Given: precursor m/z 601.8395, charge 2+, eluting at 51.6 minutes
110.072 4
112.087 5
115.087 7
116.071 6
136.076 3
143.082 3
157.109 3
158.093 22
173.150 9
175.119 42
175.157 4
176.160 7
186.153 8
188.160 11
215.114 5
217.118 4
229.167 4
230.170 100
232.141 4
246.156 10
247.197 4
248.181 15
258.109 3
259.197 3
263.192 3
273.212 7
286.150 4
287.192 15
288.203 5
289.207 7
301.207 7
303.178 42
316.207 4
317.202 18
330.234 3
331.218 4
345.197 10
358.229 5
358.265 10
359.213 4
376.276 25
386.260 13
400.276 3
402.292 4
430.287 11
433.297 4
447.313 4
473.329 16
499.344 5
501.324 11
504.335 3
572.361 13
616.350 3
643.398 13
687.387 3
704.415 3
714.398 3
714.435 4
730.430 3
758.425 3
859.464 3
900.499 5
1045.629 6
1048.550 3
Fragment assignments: {"112.087": "imm. R-NH3", "157.109": "y1-H2O", "158.093": "y1-NH3", "175.119": "y1", "215.114": "y2-NH3", "230.170": "intact tag", "232.141": "y2", "258.109": "int. AAD", "286.150": "y3-NH3", "289.207": "a1", "303.178": "y3", "317.202": "b1", "402.292": "a2", "430.287": "b2", "473.329": "a3", "501.324": "b3", "572.361": "b4", "643.398": "b5", "714.435": "b6", "900.499": "b8"}
Suggested sequence: (tmt)-SLAAAAADAGR
Certainty: secure
Elemental formula: C47[13C]4H88N15[15N]O17 | Calculated mass: 1201.6618 Da | Explained intensity: 55% | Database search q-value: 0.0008 | Order not fixed by the main ion series: A7-D8

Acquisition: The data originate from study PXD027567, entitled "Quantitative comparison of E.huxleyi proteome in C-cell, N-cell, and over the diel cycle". Species: Emiliania huxleyi. Proteins were digested with trypsin. Instrument = Q Exactive HF; fragmentation = HCD.